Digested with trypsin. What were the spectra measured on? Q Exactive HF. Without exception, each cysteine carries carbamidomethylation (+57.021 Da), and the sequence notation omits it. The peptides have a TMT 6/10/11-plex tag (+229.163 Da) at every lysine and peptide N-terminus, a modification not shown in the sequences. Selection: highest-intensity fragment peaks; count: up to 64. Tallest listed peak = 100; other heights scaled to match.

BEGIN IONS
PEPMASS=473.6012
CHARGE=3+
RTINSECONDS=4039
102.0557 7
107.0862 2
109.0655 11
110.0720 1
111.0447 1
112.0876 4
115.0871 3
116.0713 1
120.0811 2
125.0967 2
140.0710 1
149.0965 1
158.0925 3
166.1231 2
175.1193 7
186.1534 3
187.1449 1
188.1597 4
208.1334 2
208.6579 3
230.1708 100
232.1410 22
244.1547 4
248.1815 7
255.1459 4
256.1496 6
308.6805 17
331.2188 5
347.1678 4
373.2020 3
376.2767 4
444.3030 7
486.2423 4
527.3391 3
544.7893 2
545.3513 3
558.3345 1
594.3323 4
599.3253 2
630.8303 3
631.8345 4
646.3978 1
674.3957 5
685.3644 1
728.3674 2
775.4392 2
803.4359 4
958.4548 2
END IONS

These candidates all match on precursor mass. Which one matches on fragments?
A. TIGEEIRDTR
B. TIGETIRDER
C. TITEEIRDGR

Best fit: C
Tally of matched b and y ions: 4 for A, 4 for B and 12 for C.

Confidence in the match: secure
Assigned peaks:
imm(E): 102.0557
imm(R-NH3): 112.0876
y1-NH3: 158.0925
y1: 175.1193
intact tag: 230.1708
y2: 232.1410
y5(2+): 308.6805
b1: 331.2188
y3: 347.1678
y6(2+): 373.2020
b2: 444.3030
y4-NH3: 486.2423
b3-H2O: 527.3391
y9(2+): 544.7893
b3: 545.3513
b8(2+): 594.3323
y5-NH3: 599.3253
a4: 646.3978
b4: 674.3957
y6-NH3: 728.3674
a5: 775.4392
b5: 803.4359
y8-NH3: 958.4548